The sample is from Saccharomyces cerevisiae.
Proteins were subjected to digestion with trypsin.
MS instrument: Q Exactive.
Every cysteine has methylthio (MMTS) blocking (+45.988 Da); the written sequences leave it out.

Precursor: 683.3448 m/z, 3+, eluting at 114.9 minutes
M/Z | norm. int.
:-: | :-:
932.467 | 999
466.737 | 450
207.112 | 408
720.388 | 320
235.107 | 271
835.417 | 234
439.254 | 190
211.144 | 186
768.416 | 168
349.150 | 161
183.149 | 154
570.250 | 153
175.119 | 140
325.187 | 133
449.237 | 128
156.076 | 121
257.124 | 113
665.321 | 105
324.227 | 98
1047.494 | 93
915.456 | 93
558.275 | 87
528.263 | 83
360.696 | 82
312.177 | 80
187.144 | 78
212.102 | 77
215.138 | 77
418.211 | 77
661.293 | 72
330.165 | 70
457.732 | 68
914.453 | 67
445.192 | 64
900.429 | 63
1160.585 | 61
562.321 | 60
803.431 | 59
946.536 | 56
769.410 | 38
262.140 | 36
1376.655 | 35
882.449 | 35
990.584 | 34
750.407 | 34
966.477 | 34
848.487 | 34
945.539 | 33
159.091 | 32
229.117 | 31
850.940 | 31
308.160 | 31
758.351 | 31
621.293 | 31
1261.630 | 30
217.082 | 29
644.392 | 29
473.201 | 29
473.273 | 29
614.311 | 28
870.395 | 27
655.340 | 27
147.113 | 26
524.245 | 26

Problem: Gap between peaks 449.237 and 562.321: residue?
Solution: The spacing of 113.084 matches leucine or isoleucine (L/I), whose residue mass is 113.084.

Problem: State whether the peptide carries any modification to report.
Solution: Yes, namely deamidation on N12.

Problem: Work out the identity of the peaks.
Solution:
mz,ion
175.119,y1 +R
312.177,y2 +H
449.237,y3 +H
562.321,y4 +I
720.388,y6 +GT
360.696,y6^2+
835.417,y7 +N[Deamidated]
418.211,y7^2+
932.467,y8 +P
466.737,y8^2+
1047.494,y9 +D
1160.585,y10 +L
1261.630,y11 +T
1376.655,y12 +D
235.107,b2 +YA
349.150,b3 +N
914.453,y8-H2O
457.732,y8-H2O^2+
655.340,b6-NH3
207.112,a2
183.149,int(PL-CO)
187.144,int(TL-CO)
211.144,int(PL)
212.102,int(NP)
215.138,int(TL)
217.082,int(DT)
229.117,int(LD)
324.227,int(PLL)
325.187,int(NPL)
330.165,int(LDT)
439.254,int(PLLD)
445.192,int(DTLD)
621.293,int(PN[Deamidated]GTIH)

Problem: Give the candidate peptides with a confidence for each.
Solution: YANPLLDTLDPN[Deamidated]GTIHHR, 0.99

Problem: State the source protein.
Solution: Probable phosphatase PSR2 (PSR2, Q07949), residues 295 to 312.

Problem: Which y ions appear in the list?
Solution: y1, y2, y3, y4, y6, y7, y8, y9, y10, y11 and y12.